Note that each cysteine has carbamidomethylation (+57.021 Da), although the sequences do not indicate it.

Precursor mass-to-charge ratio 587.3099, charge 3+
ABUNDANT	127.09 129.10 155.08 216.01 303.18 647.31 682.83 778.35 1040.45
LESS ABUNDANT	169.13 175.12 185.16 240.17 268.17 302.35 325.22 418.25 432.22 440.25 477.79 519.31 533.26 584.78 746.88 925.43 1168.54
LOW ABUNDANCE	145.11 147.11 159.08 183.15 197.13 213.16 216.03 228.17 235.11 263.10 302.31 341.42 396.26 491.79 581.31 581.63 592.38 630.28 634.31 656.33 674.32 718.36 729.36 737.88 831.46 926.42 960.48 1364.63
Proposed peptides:
  GPIKPVKDFMNTEQR	confident, 99%
Molecular formula: C77H126N22O23S
Error: -0.5 ppm
Backbone bonds with an ion: 13 of 14
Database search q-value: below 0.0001
Taxon: Giardia duodenalis
Precursor neutral mass: 1758.908 Da
Interpreted peaks: 155.08 -> b2 | 647.31 -> y5 | 127.09 -> a2 | 682.83 -> y11(2+) | 778.35 -> y6 | 1040.45 -> y8 | 303.18 -> y2 | 533.26 -> y4 | 268.17 -> b3 | 925.43 -> y7 | 584.78 -> y9(2+) | 746.88 -> y12(2+) | 175.12 -> y1 | 169.13 -> internal PV-28 | 325.22 -> internal KPV | 240.17 -> a3 | 418.25 -> b8(2+) | 1168.54 -> y9 | 440.25 -> internal PVKD | 432.22 -> y3 | 630.28 -> y5-17 | 235.11 -> internal DF-28 | 718.36 -> internal PVKDFM | 197.13 -> internal PV | 581.63 -> parent-17(3+) | 592.38 -> b6 | 737.88 -> y12-18(2+) | 674.32 -> y11-17(2+) | 491.79 -> b9(2+) | 634.31 -> y10(2+) | 263.10 -> internal DF | 228.17 -> internal VK | 581.31 -> parent-18(3+) | 656.33 -> b12-17(2+) | 396.26 -> b4

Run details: Taxon: Giardia duodenalis assemblage B. Conditions of this sample: strain: WBC6; material: trophozoites; genotype: wild type (untransfected); medium: modified TYI-S-33. Protease used: trypsin. Fragmentation by HCD; spectra measured on Q Exactive HF.